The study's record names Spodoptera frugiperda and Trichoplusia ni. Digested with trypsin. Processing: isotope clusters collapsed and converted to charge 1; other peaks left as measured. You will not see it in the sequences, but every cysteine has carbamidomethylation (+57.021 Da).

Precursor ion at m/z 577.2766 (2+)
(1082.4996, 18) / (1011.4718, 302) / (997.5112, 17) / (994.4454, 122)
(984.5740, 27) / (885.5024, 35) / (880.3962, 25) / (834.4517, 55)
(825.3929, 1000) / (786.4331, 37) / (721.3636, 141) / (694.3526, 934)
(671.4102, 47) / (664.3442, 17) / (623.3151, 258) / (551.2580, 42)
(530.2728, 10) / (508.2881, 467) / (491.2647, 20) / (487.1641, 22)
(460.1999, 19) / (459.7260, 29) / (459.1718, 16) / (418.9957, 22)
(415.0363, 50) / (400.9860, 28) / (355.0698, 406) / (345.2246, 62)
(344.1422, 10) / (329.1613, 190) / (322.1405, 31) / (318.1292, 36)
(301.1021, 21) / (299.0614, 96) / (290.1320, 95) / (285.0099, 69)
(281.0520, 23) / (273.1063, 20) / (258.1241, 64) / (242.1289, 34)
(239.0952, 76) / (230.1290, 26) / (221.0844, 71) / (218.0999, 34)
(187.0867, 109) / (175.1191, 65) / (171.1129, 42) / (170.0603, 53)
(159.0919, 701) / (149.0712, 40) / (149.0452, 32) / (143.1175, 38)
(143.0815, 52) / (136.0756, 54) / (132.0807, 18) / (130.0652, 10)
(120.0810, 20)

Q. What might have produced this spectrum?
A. {"AAWMADYGIR": "very strong, 99%"}

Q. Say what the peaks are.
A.
ion	m/z
Imm-Y	136.08
b2	143.08
internal GI-CO	143.12
Imm-W	159.09
internal GI	171.11
y1	175.12
internal AW-CO	230.13
internal AW	258.12
internal WM-CO	290.13
internal WM	318.13
b3	329.16
y3	345.22
b4	460.20
y4-NH3	491.26
y4	508.29
y5	623.32
y6	694.35
y7	825.39
y8-NH3	994.45
y8	1011.47
y9	1082.50

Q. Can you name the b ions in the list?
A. b2, b3 and b4.

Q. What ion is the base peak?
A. m/z 825.3929 is due to y7, that is, the last 7 residues (MADYGIR), charge 1+.

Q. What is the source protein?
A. Medium-chain specific acyl-CoA dehydrogenase, mitochondrial (LOC113507884, A0A7E5X1R8, Trichoplusia ni), residues 340 to 349.